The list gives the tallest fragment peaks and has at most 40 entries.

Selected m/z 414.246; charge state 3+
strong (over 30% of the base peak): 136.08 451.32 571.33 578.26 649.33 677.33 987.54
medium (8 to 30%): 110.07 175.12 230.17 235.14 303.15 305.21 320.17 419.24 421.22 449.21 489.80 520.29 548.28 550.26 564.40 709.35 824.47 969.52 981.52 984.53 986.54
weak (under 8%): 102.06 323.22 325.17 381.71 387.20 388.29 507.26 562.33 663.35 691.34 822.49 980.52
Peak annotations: 451.32 y1, 136.08 immonium Y, 649.33 a5, 571.33 y6 2+, 677.33 b5, 578.26 int YREE, 305.21 whole tag, 489.80 y5 2+, 235.14 a2, 564.40 y2, 548.28 b4, 320.17 int YR, 520.29 a4, 449.21 int YRE, 419.24 b3, 102.06 immonium E, 562.33 y6-H2O 2+, 387.20 b6-NH3 2+, 822.49 y4
Suggested sequence: VYREELK[+304.2071]
Confidence in the match: 0.99
Calculated mass: 1239.7148 Da; Share of listed intensity explained: 66%; Protein: Annexin A1 (ANXA1, P04083); Neutral mass: 1239.716 Da; Order not fixed by the main ion series: none

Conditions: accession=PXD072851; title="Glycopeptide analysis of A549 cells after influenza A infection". The sample: organism: Homo sapiens; influenza A virus; strain: A549; material: cells; fraction: F14. The peptides come from proteins digested with trypsin. Precursors were fragmented using HCD.